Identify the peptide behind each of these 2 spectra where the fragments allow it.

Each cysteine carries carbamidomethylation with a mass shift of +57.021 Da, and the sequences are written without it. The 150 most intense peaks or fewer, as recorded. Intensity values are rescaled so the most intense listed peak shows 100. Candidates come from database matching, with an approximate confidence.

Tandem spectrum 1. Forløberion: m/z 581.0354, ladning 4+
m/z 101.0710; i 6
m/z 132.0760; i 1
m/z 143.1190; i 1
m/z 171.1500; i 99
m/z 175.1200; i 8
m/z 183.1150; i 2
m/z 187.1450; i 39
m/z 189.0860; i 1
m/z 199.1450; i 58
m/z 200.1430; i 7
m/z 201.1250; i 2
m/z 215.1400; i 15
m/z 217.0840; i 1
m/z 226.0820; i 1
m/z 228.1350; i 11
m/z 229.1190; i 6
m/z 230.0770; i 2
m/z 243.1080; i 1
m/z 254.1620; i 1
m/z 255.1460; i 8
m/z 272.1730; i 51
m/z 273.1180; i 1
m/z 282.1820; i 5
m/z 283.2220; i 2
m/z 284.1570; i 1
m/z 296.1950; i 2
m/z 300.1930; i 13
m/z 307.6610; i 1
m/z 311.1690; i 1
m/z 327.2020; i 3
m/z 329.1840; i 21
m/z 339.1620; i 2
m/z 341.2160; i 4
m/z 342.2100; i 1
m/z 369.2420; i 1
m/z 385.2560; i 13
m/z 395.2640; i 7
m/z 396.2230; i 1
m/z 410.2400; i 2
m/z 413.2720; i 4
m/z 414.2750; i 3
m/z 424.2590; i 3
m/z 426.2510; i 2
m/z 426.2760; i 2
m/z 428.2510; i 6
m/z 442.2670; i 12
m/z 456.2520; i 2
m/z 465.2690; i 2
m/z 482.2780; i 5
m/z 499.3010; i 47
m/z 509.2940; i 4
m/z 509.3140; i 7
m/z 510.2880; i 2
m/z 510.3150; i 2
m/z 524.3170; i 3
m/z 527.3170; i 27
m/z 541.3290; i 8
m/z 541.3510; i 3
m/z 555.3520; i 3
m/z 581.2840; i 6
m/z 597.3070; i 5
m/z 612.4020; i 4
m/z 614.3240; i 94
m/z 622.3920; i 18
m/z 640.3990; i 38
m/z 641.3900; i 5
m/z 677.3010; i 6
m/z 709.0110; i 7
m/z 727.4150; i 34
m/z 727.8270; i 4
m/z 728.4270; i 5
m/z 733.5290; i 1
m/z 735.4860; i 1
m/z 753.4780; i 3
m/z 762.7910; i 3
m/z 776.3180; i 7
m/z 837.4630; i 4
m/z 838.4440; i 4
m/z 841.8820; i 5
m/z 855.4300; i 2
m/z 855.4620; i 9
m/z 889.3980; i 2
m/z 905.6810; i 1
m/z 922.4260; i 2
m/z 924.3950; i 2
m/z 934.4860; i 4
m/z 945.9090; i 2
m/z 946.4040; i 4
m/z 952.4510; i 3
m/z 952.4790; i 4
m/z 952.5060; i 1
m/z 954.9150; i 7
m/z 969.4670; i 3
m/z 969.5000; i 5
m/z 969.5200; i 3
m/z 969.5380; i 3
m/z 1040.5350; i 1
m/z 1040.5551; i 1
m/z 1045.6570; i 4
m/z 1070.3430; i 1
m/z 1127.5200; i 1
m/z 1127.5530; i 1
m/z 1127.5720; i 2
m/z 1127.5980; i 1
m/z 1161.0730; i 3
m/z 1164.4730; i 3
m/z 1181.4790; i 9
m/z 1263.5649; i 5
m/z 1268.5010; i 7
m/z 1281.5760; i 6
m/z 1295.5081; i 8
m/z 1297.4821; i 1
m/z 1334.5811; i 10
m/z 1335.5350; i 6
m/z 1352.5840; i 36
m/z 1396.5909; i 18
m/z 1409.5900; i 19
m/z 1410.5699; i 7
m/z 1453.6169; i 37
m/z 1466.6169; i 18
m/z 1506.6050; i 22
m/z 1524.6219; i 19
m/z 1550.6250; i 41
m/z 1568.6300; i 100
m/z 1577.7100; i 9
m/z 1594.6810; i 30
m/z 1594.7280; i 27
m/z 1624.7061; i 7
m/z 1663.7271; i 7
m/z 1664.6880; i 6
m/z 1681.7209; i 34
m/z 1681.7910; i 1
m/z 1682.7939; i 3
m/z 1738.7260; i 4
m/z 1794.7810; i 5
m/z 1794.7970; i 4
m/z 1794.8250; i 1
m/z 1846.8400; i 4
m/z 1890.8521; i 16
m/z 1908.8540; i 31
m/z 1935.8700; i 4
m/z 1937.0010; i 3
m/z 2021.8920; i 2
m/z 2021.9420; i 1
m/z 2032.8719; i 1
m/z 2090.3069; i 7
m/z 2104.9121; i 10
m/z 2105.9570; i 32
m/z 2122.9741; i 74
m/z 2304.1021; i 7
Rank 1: unidentified

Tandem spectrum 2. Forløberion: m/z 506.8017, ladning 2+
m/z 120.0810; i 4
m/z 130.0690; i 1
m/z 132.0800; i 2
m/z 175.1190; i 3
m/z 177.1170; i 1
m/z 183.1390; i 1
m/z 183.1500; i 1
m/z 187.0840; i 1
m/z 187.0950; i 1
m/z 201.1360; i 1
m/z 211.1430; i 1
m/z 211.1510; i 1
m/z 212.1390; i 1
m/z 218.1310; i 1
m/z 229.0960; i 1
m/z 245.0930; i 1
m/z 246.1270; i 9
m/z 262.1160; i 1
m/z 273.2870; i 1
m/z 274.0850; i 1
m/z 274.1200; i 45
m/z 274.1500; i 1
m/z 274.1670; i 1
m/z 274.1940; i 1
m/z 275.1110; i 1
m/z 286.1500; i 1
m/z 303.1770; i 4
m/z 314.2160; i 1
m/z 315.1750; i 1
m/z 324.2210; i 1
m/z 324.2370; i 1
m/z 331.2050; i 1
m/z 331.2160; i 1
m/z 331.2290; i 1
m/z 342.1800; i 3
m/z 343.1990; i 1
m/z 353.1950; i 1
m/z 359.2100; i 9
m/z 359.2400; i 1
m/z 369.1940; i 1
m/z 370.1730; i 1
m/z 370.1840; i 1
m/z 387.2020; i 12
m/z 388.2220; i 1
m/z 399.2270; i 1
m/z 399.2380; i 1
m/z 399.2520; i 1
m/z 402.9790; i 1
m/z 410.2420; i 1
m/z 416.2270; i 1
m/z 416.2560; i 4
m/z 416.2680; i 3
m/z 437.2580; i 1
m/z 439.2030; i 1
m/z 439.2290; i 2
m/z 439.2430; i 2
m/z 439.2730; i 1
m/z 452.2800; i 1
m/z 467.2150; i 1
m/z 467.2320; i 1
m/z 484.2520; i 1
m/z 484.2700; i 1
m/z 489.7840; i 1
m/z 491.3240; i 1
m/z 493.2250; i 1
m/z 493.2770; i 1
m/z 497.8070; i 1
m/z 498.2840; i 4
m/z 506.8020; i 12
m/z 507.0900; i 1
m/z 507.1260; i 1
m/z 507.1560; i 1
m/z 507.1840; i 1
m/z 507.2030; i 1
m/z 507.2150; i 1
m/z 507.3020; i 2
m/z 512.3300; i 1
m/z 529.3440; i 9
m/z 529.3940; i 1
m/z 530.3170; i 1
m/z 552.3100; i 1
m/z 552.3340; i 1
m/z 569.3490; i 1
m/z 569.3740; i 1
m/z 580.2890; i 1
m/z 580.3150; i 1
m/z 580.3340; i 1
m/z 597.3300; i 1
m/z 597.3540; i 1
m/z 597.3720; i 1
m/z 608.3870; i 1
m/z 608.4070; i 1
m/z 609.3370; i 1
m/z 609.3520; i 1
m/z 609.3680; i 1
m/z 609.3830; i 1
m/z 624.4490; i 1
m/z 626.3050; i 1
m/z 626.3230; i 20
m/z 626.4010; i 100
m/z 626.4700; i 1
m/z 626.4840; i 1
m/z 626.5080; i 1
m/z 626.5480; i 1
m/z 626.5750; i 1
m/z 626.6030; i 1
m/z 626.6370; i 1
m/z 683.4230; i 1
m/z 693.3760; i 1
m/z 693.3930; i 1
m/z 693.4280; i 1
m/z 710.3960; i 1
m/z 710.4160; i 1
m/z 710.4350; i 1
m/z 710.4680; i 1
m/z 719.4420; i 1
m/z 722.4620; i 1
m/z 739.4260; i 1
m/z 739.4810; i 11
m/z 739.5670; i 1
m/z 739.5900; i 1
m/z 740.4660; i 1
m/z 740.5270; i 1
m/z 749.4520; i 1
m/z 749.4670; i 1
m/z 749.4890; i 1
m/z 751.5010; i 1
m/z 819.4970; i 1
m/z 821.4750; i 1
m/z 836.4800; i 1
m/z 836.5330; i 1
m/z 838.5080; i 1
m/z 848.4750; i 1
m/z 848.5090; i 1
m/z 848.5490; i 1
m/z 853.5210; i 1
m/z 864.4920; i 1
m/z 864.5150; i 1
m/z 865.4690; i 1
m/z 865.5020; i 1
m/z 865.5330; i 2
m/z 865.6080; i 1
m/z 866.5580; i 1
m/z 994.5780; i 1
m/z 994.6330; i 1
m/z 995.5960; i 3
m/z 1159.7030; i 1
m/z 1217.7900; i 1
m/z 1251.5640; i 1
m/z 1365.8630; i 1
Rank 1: QVQQILQR 80%
Interpreted peaks: 175.1190 y_1 | 303.1770 y_2 | 416.2560 y_3 | 529.3440 y_4 | 484.2520 b_4 | 597.3300 b_5 | 710.4160 b_6 | 286.1500 y_2-NH3 | 399.2380 y_3-NH3 | 580.3150 b_5-NH3 | 693.3930 b_6-NH3 | 498.2840 p-NH3^2+

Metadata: Protein digestion was performed with trypsin. MS instrument: TripleTOF 6600.